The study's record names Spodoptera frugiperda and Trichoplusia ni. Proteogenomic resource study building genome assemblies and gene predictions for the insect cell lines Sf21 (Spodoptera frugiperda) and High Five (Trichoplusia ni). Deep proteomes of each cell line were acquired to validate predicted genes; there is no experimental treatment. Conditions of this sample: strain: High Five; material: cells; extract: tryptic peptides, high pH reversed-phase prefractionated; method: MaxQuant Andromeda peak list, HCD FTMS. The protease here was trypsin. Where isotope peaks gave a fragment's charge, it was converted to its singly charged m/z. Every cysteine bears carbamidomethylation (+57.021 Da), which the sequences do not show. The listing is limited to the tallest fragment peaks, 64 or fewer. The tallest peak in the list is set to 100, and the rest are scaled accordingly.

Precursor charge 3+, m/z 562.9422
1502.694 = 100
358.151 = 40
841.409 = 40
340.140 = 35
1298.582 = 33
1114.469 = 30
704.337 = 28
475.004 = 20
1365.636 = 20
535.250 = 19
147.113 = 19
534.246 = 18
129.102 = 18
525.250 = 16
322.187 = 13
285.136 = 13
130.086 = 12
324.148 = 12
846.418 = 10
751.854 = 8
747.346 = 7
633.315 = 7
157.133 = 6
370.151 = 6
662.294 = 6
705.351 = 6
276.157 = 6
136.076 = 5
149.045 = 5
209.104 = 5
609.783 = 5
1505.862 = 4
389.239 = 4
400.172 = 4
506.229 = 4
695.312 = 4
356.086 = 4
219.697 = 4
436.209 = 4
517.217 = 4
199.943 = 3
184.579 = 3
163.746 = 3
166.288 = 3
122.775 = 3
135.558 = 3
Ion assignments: 147.11 y(1) +K, 276.16 y(2) +E, 389.24 y(3) +L, 633.32 y(5) +ED, 704.34 y(6) +A, 841.41 y(7) +H, 609.78 y(10)^2+ +DYV, 1365.64 y(11) +F, 1502.69 y(12) +H, 751.85 y(12)^2+, 525.25 y(13)^3+ +A, 322.19 b(3) +LAH, 747.35 b(6) +FDY, 846.42 b(7) +V, 1298.58 b(11), 129.10 y(1)-18, 130.09 y(1)-17, 157.13 a(2), 209.10 AH internal, 285.14 HF internal, 136.08 immonium Y
Plausible peptides: {"LAHFDYVHAEDLEK": "firm, 99%"}
Elemental formula: C77H111N19O24 | Theoretical neutral mass: 1685.8049 Da | Mass error: -0.1 ppm | Explained intensity: 60% | Cleavages seen: 11 of 13 | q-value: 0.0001 | Observed mass: 1685.805 Da